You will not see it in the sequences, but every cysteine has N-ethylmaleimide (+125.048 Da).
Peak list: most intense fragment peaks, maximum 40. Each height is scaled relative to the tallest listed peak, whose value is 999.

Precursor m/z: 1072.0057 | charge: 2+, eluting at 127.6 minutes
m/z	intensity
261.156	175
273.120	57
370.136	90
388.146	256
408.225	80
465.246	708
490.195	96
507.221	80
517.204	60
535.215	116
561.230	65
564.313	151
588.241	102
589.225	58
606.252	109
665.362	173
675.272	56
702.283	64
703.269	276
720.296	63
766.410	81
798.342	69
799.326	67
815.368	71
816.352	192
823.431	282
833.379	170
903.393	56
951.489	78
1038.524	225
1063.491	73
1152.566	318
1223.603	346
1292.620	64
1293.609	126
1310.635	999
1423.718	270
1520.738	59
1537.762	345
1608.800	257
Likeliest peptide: TGNDFANLSANSQGTTVGFNK
Est. probability: 99%
Modified residues: none; Formula: C90H139N27O34; Mass error: -0.4 ppm; Cleavages seen: 17 of 20; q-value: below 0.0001; From protein: E3 SUMO-protein ligase RanBP2 (Nup358, A0A0B4K7J2); Measured neutral mass: 2141.997 Da; Residues whose order the peaks leave open: T1-N3, N20-K21
Peak assignments: y2 261.16 | b3 273.12 | b4-18 370.14 | b4 388.15 | y3 408.23 | y4 465.25 | a5 507.22 | b5-18 517.20 | b5 535.22 | y5 564.31 | b6-18 588.24 | b6-17 589.23 | b6 606.25 | y6 665.36 | b7-18 702.28 | b7-17 703.27 | b7 720.30 | y7 766.41 | b8-18 815.37 | b8-17 816.35 | y8 823.43 | b8 833.38 | b9-17 903.39 | y9 951.49 | y10 1038.52 | parent-17^2+ 1063.49 | y11 1152.57 | y12 1223.60 | y13-18 1292.62 | y13-17 1293.61 | y13 1310.64 | y14 1423.72 | y15-17 1520.74 | y15 1537.76 | y16 1608.80

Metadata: Taxon: Drosophila melanogaster. Cleaved with trypsin. Precursors were fragmented using HCD; instrument: Q Exactive Plus.